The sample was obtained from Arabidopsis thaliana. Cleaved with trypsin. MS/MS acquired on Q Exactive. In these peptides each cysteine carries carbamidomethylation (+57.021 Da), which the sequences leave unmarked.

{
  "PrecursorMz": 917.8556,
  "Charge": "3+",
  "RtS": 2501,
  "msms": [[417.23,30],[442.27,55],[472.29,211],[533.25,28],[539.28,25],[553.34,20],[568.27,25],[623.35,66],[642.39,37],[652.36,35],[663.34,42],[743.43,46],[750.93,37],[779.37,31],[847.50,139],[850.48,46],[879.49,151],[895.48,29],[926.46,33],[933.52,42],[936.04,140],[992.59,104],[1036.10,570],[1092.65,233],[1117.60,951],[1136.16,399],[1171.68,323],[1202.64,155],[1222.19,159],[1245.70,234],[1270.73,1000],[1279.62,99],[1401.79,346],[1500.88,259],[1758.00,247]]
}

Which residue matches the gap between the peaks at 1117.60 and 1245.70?
The separation is 128.10, consistent with lysine (K) at residue mass 128.09.

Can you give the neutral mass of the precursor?
Evaluating 3 × (m/z − 1.00728) gives 2750.545 Da.

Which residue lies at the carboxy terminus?
It is arginine (R).

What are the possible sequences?
PNPTASISILGTVVGVKPSPVVAAFSSR - 0.99

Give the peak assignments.
1270.73	y26++
1117.60	y11
1036.10	y21++
1136.16	y23++
1401.79	y14
1171.68	y24++
1758.00	y18
1245.70	y12
1092.65	y22++
1222.19	y25++
879.49	y18++
936.04	y19++
992.59	y20++
623.35	y12++
663.34	b7-H2O
933.52	y9
750.93	y15++
568.27	b6